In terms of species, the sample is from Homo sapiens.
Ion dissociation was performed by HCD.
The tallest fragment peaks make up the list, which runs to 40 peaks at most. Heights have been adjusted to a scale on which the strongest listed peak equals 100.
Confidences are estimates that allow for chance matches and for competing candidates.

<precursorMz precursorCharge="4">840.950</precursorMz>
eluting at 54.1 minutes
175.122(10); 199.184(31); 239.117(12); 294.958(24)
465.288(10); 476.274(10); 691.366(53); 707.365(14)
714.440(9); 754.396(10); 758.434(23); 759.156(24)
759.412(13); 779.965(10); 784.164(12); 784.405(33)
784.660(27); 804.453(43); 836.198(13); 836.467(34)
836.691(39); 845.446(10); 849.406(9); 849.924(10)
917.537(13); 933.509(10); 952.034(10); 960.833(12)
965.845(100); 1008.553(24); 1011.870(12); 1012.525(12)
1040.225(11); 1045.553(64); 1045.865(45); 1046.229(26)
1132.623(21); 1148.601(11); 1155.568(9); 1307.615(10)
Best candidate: GRPGPLLGRPAMLASHMSALSQSQLISQMGIR
Confidence in the match: 0.60
Not ruled out: something unlisted (0.40)
Neutral mass: 3359.771 Da
Matched peaks:
175.122(10) [y1]; 199.184(31) [?]; 239.117(12) [?]; 294.958(24) [?]
465.288(10) [?]; 476.274(10) [y4]; 691.366(53) [y6]; 707.365(14) [?]
714.440(9) [?]; 754.396(10) [?]; 758.434(23) [?]; 759.156(24) [?]
759.412(13) [?]; 779.965(10) [?]; 784.164(12) [?]; 784.405(33) [?]
784.660(27) [?]; 804.453(43) [y7]; 836.198(13) [?]; 836.467(34) [p-H2O(4+)]
836.691(39) [?]; 845.446(10) [?]; 849.406(9) [?]; 849.924(10) [?]
917.537(13) [y8]; 933.509(10) [?]; 952.034(10) [?]; 960.833(12) [?]
965.845(100) [?]; 1008.553(24) [?]; 1011.870(12) [?]; 1012.525(12) [?]
1040.225(11) [?]; 1045.553(64) [?]; 1045.865(45) [?]; 1046.229(26) [?]
1132.623(21) [y10]; 1148.601(11) [?]; 1155.568(9) [?]; 1307.615(10) [?]